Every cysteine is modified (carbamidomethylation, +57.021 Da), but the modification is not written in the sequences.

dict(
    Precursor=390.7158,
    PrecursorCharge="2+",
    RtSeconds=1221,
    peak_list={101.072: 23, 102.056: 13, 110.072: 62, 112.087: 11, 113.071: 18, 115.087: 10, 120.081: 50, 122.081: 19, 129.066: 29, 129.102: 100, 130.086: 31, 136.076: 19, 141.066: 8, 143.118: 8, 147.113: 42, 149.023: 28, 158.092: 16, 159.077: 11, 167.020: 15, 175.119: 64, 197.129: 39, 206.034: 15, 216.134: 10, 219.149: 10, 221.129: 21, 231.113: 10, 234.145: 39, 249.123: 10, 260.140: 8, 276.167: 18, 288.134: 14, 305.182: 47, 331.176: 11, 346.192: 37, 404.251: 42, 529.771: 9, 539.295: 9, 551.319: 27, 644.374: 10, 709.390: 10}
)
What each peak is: a2+ 101.072, imm(F) 120.081, b2+ 129.066, y1-H2O+ 129.102, y1-NH3+ 130.086, int(GT-H2O) 141.066, y1+ 147.113, int(GT) 159.077, y2-H2O+ 216.134, int(TF-CO) 221.129, int(TF-H2O) 231.113, y2+ 234.145, int(TF) 249.123, y5++ 276.167, y3+ 305.182, y7-H2O++ 346.192, y4+ 404.251, y5+ 551.319, y7+ 709.390
Peptide candidates:
* AGTFVASK	0.99
PTMs: none; Calculated monoisotopic mass: 779.4178 Da; Error: -0.9 ppm; Bonds covered: 7 of 7; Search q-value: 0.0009; Neutral mass: 779.417 Da; Order not fixed by the main ion series: none

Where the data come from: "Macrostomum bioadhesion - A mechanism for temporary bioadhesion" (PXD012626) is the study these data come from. The sample was sourced from Macrostomum lignano. The proteins underwent trypsin digestion. These are HCD spectra acquired on Q Exactive.